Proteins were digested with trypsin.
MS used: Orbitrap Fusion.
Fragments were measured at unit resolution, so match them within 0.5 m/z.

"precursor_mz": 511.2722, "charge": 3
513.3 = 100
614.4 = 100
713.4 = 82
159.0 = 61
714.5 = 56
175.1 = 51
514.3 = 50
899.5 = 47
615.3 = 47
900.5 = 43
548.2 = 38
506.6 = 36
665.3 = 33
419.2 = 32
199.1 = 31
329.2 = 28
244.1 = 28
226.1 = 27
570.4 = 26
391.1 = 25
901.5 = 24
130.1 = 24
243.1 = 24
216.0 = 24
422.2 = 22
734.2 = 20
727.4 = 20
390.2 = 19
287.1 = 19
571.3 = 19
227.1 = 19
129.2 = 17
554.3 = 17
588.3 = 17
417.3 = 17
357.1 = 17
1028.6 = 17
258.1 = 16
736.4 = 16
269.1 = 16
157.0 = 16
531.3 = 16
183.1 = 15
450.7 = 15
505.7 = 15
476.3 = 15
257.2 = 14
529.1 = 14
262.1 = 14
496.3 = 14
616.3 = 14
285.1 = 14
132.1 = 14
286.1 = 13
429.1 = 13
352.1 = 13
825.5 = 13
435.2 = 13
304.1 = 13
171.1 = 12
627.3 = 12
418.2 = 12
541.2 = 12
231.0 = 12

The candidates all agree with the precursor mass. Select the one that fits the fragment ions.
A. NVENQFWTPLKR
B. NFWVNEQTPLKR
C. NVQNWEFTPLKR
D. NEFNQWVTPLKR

D
Matched b and y ions per candidate: 4 for A, 5 for B, 4 for C and 12 for D.

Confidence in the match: 0.99
Labelled peaks: y(4) (513.3) | y(5) (614.4) | y(6) (713.4) | Imm-W (159.0) | y(1) (175.1) | y(7) (899.5) | b(2) (244.1) | b(2)-H2O (226.1) | b(3) (391.1) | a(2) (216.0) | y(7)++ or b(7)-H2O++ (450.7) | y(4)++ (257.2) | y(4)-NH3 (496.3) | y(2)-H2O (285.1)